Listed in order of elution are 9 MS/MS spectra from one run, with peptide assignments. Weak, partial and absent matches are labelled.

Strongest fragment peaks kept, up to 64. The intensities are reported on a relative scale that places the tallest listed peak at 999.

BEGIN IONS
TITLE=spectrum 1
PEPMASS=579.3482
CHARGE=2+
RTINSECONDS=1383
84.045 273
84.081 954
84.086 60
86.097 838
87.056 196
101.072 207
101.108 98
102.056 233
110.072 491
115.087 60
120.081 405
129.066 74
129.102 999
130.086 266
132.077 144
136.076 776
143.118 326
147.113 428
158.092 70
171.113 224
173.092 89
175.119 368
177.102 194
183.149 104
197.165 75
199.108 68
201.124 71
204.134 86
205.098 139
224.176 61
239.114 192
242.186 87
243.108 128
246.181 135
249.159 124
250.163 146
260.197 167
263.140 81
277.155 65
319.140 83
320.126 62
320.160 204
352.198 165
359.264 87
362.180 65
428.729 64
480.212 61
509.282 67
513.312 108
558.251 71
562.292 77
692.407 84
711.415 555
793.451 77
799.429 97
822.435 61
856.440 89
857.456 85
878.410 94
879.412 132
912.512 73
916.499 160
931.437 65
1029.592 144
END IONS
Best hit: KLDATAQALVK
Assignment confidence: 0.99
Fragment matches: imm. Q-NH3 (84.045), imm. K-NH3 (84.081), imm. L/I (86.097), imm. Q (101.072), a1 (101.108), y1-H2O (129.102), y1-NH3 (130.086), y1 (147.113), b2-H2O (224.176), b2 (242.186), y2 (246.181), y3 (359.264), b8 (799.429), b9 (912.512), y9 (916.499), y10 (1029.592)

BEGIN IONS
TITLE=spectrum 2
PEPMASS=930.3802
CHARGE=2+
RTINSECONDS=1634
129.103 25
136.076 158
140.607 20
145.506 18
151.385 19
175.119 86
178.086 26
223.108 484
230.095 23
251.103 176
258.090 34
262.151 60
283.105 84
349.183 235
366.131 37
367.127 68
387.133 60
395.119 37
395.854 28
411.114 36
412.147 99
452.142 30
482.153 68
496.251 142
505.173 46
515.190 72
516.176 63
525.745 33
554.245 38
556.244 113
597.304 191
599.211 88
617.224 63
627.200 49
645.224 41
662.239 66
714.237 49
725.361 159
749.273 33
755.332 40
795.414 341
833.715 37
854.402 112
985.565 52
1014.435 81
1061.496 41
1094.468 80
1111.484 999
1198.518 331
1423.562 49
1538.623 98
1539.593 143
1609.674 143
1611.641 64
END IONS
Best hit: SYAN[-17.0265]NESPC[+57.0215]EQTFSSR
Assignment confidence: 0.35
Alternatives: SYANN[-17.0265]ESPC[+57.0215]EQTFSSR (confidence 0.35)
The site of the modification is ambiguous.
Fragment matches under the best match: imm. Y (136.076), y1 (175.119), a2 (223.108), int(PC[+57.0215]-CO) (230.095), b2 (251.103), int(PC[+57.0215]) (258.090), y2 (262.151), int(AN[-17.0265]N) (283.105), y3 (349.183), int(PC[+57.0215]E) (387.133), int(AN[-17.0265]NE) (412.147), y4 (496.251), b5-H2O (515.190), b5-NH3 (516.176), y9++ (556.244), y5 (597.304), b6-NH3 (645.224), b6 (662.239), y6 (725.361), b7 (749.273), y7 (854.402), y8 (1014.435), y9-NH3 (1094.468), y9 (1111.484), y10 (1198.518), y13 (1538.623), y14 (1609.674)

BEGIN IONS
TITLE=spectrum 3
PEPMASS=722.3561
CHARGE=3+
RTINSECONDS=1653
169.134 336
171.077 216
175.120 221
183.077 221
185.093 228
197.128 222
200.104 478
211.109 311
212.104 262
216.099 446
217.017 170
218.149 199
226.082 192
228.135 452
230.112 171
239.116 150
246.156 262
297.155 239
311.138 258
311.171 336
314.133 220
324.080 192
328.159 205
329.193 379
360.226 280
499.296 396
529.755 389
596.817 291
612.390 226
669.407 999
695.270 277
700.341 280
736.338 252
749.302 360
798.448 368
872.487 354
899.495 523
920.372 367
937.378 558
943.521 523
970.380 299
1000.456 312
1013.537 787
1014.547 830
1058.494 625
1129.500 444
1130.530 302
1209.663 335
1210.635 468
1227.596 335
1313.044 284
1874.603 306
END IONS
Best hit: NQHENGSSTPVNTEGLAVGPR at M+1
Assignment confidence: 0.90
Fragment matches: y1 (175.120), b2-NH3 (226.082), int(AVG) (228.135), int(PVN) (311.171), y3 (329.193), y5 (499.296), y12-NH3++ (596.817), y6 (612.390), y7 (669.407), b7-H2O (749.302), y8 (798.448), y9 (899.495), b9-H2O (937.378), y10 (1013.537), y10 isotope (1014.547), y12 (1209.663)

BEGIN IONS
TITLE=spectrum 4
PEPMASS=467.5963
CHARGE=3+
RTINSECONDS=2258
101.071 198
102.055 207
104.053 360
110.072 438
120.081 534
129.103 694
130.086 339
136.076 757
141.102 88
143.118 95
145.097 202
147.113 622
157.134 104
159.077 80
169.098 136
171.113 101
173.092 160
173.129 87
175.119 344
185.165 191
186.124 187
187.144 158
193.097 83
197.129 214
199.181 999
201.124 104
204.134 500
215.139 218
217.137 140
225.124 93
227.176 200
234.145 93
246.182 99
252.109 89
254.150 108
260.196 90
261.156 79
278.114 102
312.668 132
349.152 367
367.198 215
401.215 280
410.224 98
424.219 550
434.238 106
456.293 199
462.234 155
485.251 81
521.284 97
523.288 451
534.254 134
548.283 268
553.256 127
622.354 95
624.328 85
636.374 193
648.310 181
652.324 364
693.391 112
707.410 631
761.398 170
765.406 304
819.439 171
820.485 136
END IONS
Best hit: MLNHGVLIVGYGK
Assignment confidence: 0.99
Fragment matches: imm. M (104.053), imm. H (110.072), y1-H2O (129.103), y1-NH3 (130.086), imm. Y (136.076), y1 (147.113), y2-H2O (186.124), y2 (204.134), a2 (217.137), int(GYG) (278.114), y3 (367.198), y4 (424.219), y5 (523.288), b5 (553.256), a6 (624.328), y6 (636.374), b6 (652.324), b7 (765.406)

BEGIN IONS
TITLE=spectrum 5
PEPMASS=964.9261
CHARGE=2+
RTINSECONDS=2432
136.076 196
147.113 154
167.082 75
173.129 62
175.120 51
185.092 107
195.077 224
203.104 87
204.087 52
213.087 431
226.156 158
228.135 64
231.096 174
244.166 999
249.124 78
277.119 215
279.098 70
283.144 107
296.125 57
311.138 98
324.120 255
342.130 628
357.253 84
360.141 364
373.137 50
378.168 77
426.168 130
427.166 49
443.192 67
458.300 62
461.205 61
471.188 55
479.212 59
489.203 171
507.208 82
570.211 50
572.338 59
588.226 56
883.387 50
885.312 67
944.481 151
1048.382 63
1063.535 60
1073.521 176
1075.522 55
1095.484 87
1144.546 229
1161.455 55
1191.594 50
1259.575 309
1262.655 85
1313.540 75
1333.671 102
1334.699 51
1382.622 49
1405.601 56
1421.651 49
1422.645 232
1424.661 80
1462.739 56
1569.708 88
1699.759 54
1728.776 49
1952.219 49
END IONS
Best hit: ETEFYDAEN[+0.9840]QENTIPK
Assignment confidence: 0.70
Alternatives: ETEFYDAENQ[+0.9840]ENTIPK (confidence 0.20)
The site of the modification is ambiguous.
Fragment matches under the best match: imm. Y (136.076), y1 (147.113), a2 (203.104), b2-H2O (213.087), y2-H2O (226.156), b2 (231.096), y2 (244.166), int(EF-CO) (249.124), int(EF) (277.119), int(YD) (279.098), int(FY-CO) (283.144), int(FY) (311.138), b3-H2O (342.130), y3 (357.253), b3 (360.141), int(EN[+0.9840]Q) (373.137), int(TEF) (378.168), int(FYD) (426.168), y4 (458.300), a4 (479.212), b4-H2O (489.203), b4 (507.208), y5 (572.338), y8 (944.481), y9 (1073.521), y10 (1144.546), y11 (1259.575), y12-NH3 (1405.601), y12 (1422.645), y13 (1569.708)

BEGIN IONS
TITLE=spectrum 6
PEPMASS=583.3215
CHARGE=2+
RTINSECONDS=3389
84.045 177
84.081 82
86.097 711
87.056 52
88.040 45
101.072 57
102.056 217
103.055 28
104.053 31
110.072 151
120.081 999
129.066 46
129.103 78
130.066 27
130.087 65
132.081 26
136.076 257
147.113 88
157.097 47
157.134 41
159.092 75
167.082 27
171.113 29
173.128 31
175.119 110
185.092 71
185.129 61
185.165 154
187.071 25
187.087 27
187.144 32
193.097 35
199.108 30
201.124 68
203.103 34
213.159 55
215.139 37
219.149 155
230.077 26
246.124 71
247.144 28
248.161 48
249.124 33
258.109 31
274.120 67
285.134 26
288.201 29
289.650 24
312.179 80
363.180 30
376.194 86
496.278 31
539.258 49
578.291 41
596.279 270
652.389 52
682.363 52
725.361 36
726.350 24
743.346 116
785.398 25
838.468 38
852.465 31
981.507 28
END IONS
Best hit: IAEGLALADHR
Assignment confidence: 0.45
Fragment matches: imm. E-H2O (84.045), imm. L/I (86.097), imm. D (88.040), imm. E (102.056), imm. H (110.072), a2 (157.134), y1 (175.119), b2 (185.129), int(AEG) (258.109), y2 (312.179), y6 (682.363), y8 (852.465), y9 (981.507)

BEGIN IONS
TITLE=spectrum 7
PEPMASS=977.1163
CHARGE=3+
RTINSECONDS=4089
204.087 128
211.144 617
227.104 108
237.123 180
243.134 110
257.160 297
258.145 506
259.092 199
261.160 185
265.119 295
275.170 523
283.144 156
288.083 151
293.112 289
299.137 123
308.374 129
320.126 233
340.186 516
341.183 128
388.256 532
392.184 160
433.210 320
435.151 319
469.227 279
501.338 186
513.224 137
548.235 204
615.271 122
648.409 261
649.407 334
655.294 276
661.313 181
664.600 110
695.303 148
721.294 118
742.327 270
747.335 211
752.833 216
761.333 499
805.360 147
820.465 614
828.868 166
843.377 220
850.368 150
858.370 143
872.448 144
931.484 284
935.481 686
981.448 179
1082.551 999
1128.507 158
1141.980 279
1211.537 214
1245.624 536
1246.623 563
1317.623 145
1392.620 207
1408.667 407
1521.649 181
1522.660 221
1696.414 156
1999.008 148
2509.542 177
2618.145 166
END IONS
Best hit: PLEEGESKEETYEYYFDGDFLIQK
Assignment confidence: 0.99
Fragment matches: b2 (211.144), int(TY-CO) (237.123), int(LE) (243.134), y2-H2O (257.160), y2-NH3 (258.145), int(EE) (259.092), int(FL) (261.160), int(TY) (265.119), y2 (275.170), int(DGD) (288.083), int(YE) (293.112), int(FDG) (320.126), b3 (340.186), y3 (388.256), int(GDFL) (433.210), int(FDGD) (435.151), b4 (469.227), y4 (501.338), b11++ (615.271), y5 (648.409), b6 (655.294), b7 (742.327), b13-NH3++ (752.833), b13++ (761.333), y7 (820.465), y8 (935.481), b9-H2O (981.448), y9 (1082.551), b10 (1128.507), b11-H2O (1211.537), y10 (1245.624), y10 isotope (1246.623), b12 (1392.620), y11 (1408.667), b13 (1521.649), b13 isotope (1522.660)

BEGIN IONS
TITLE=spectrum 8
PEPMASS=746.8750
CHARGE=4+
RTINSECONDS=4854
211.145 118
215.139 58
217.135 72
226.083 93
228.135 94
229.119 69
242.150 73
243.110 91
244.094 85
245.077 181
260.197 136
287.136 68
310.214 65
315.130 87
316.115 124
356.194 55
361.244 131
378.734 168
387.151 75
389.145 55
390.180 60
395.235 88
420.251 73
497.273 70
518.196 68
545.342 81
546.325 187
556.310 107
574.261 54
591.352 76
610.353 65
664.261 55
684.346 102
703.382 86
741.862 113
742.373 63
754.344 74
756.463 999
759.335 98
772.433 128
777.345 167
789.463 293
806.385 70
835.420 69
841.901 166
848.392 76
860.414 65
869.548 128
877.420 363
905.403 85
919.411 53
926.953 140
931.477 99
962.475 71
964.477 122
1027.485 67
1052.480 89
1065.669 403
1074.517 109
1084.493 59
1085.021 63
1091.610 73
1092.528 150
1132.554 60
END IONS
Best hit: TVINQFLDEAVAAEDFKQEEDMVTLK at M+1
Assignment confidence: 0.99
Fragment matches: int(AVA) (242.150), y2 (260.197), int(DEA) (316.115), int(INQ) (356.194), y3 (361.244), int(QEE) (387.151), int(NQF) (390.180), b5 (556.310), y5 (591.352), y11++ (684.346), b6 (703.382), y12++ (741.862), precursor-NH3++++ (742.373), y13++ (806.385), y7 (835.420), y14++ (841.901), y15++ (877.420), y16++ (926.953), b8 (931.477), y17++ (962.475), y8 (964.477), y9-H2O (1074.517), y19++ (1084.493), y9 (1092.528)

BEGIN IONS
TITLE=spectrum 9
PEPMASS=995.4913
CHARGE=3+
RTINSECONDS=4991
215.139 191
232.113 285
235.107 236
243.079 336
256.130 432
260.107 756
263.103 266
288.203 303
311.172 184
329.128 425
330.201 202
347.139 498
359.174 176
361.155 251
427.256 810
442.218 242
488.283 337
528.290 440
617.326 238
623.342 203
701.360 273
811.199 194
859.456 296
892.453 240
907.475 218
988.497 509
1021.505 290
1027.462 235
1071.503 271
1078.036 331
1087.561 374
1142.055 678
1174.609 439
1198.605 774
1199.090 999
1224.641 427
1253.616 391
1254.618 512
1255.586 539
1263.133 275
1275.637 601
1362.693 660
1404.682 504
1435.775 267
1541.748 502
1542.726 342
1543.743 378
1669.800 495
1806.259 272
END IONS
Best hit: VC[+57.0215]SLQLELEEIQHETSVELEEAEIR at M+1
Assignment confidence: 0.95
Fragment matches: a2 (232.113), b2 (260.107), y2 (288.203), b3-H2O (329.128), b3 (347.139), int(C[+57.0215]SL) (361.155), b4-H2O (442.218), y4 (488.283), y5 (617.326), b6 (701.360), y7 (859.456), y8 (988.497), y9 (1087.561), y19++ (1142.055), y10 (1174.609), y20++ (1198.605), y21-H2O++ (1253.616), y11 (1275.637), y23++ (1362.693), y12 (1404.682), y13 (1541.748), y14 (1669.800)

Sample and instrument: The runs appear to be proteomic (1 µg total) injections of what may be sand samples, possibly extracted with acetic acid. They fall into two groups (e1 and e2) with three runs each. Digestion of the proteins employed trypsin. Dissociation method: HCD.